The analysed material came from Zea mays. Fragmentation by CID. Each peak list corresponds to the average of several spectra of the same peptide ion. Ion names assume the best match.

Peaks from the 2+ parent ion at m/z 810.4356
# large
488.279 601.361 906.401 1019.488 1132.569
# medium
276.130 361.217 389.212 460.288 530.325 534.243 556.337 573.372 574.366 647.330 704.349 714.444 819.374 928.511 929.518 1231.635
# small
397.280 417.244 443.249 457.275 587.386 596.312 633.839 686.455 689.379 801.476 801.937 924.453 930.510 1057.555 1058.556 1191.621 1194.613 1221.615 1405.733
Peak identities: {"b3": 276.130, "a4": 361.217, "b4": 389.212, "internal-GFIV": 417.244, "a5": 460.288, "b5": 488.279, "y5": 534.243, "a6": 573.372, "b6": 601.361, "y6": 647.330, "a7": 686.455, "y7": 704.349, "b7": 714.444, "b8": 801.476, "y8": 819.374, "y9": 906.401, "y10": 1019.488, "y11": 1132.569, "y12": 1231.635}
Sequences that fit:
- AGFIVLISDGLDGQSK - very high
PTMs: none
Elemental formula: C72H118N18O24
Theoretical neutral mass: 1618.8566 Da
Share of listed intensity explained: 77%
Cleavages seen: 9 of 15